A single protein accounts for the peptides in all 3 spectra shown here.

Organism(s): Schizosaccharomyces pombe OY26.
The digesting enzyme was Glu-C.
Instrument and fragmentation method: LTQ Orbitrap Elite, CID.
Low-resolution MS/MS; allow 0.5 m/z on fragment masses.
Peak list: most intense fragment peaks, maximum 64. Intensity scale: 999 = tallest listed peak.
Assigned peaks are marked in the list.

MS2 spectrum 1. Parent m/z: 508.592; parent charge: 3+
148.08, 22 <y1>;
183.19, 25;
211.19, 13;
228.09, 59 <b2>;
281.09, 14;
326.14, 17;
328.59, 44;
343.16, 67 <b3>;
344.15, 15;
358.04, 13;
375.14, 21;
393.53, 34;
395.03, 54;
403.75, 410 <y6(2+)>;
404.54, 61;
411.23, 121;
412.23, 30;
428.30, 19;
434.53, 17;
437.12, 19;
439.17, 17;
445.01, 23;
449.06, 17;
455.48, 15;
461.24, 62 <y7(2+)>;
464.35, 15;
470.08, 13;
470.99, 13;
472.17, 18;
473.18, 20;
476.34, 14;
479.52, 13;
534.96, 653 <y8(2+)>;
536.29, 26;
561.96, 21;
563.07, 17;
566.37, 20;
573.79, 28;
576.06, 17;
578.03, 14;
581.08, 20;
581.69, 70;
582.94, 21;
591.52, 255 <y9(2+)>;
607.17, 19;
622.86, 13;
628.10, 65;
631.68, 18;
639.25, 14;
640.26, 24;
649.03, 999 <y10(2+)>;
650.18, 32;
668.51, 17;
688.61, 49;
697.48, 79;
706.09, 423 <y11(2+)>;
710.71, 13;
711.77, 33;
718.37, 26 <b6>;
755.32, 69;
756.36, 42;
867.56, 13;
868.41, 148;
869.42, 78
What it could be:
1. LNDIFDQRARFE, very strong, 99%

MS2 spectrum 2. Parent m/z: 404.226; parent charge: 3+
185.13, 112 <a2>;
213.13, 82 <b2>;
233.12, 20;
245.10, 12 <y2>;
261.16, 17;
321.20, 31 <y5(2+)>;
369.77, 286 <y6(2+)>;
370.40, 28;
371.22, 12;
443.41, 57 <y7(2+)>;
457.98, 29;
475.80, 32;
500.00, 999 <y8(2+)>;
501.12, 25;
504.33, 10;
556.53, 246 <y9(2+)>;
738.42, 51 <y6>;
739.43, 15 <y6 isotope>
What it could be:
1. VLLFPHMKPE, very strong, 99%

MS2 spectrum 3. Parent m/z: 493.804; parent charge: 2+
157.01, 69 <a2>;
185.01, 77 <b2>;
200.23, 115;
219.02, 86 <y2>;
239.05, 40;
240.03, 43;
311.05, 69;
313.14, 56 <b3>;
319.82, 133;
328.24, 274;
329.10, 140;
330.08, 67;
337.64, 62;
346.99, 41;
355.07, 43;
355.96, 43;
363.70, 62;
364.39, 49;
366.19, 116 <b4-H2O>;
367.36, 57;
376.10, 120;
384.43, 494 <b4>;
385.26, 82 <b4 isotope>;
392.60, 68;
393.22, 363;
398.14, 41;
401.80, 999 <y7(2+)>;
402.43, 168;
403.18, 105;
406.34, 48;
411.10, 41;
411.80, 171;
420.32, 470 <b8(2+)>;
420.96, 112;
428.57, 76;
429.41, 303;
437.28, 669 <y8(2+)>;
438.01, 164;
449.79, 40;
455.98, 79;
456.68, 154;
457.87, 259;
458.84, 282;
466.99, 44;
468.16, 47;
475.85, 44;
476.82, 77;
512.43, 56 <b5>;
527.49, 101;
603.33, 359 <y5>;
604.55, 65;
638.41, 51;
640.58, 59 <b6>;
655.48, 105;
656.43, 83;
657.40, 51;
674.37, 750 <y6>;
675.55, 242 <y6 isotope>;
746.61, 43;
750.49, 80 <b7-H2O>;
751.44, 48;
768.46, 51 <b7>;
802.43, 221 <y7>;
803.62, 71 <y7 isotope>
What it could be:
1. LAKAKKQAE, very strong, 99%

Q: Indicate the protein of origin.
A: Lysine--tRNA ligase, cytoplasmic (krs1, Q9UUE6).

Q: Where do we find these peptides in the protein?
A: LAKAKKQAE (42-50), LNDIFDQRARFE (506-517), VLLFPHMKPE (571-580).

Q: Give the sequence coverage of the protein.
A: 31/591 residues (5%).